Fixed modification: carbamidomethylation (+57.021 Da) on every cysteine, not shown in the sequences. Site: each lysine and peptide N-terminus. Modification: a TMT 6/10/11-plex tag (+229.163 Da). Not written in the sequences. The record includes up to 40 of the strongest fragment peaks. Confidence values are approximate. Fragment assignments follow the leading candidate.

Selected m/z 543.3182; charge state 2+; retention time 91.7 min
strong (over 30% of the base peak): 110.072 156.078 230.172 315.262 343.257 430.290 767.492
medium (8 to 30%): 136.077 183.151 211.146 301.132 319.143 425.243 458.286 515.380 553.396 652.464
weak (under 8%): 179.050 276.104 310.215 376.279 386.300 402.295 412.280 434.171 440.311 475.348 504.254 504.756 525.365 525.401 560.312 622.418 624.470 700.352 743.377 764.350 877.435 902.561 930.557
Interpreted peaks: 110.072 (imm H), 136.077 (imm Y), 156.078 (y1), 183.151 (int. PL-CO), 211.146 (int. PL), 230.172 (cleaved tag), 301.132 (y2-H2O), 310.215 (int. PLV), 315.262 (a1), 319.143 (y2), 343.257 (b1), 425.243 (int. PLVD), 434.171 (y3), 440.311 (b2), 525.401 (a3), 553.396 (b3), 624.470 (a4), 652.464 (b4), 743.377 (y6), 767.492 (b5), 902.561 (a6), 930.557 (b6)
Sequence: LPLVDYH
Match probability: 99%
Not ruled out: none found
Modifications: only the fixed ones; Formula: C49[13C]4H81N10[15N]O13; Calculated monoisotopic mass: 1084.6120 Da; Error: +9.1 ppm; Bonds covered: 6 of 6; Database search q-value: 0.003; Source protein: FAD:protein FMN transferase (Dhaf_1504, B8FP31); Position in protein: 158-164; Protein's organism: Desulfitobacterium hafniense; Termini: one end was not made by the enzyme; Residues the ladder does not order: none

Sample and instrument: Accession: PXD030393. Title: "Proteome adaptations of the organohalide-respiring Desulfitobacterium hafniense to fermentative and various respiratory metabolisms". The sample is from Desulfitobacterium hafniense DCB-2. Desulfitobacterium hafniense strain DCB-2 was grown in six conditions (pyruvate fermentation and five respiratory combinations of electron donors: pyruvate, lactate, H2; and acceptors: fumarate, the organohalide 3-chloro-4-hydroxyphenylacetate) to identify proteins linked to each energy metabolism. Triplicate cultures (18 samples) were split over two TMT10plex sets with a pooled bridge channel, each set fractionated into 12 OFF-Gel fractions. Experimental condition: strain: DCB-2; material: cells; extract: OFF-Gel peptide fraction; fraction: 05. Proteins were subjected to digestion with trypsin. Peptides were fragmented with HCD and the spectra were recorded on Orbitrap Fusion Lumos.